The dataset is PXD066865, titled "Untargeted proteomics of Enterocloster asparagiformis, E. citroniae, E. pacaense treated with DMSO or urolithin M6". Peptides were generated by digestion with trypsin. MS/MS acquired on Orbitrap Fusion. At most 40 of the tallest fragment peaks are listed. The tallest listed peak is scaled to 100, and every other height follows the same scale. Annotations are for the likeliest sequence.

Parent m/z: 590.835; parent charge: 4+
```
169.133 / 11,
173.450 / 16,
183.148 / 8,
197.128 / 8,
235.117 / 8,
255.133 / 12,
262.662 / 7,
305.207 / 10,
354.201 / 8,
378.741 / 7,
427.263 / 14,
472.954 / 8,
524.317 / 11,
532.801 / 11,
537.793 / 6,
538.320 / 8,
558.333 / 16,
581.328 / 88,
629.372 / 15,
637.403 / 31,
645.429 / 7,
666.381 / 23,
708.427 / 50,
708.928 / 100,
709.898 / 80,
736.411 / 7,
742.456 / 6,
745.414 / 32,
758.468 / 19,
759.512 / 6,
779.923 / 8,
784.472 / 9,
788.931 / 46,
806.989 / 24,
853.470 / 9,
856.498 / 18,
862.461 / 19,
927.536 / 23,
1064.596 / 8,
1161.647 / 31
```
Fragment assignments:
| m/z | ion |
|---|---|
| 558.333 | y5+ |
| 629.372 | y6+ |
| 742.456 | y7+ |
| 856.498 | y8+ |
| 927.536 | y9+ |
| 1064.596 | y10+ |
| 532.801 | y10++ |
| 1161.647 | y11+ |
| 581.328 | y11++ |
| 666.381 | y13++ |
| 709.898 | y14++ |
| 745.414 | y15++ |
| 788.931 | y16++ |
| 862.461 | y17++ |
| 427.263 | b4+ |
| 524.317 | b5+ |
| 262.662 | b5++ |
| 637.403 | b6+ |
| 784.472 | b7+ |
| 736.411 | y15-H2O++ |
| 779.923 | y16-H2O++ |
| 235.117 | int PH |
Peptide: GQKLPIFSASGLPHANLAAQIAR 99%
Molecular formula: C106H174N32O29
Theoretical neutral mass: 2359.3124 Da
Explained intensity: 62%
Bond coverage: 14 of 22
Order not fixed by the main ion series: G1-L4, G11-L12, A19-R23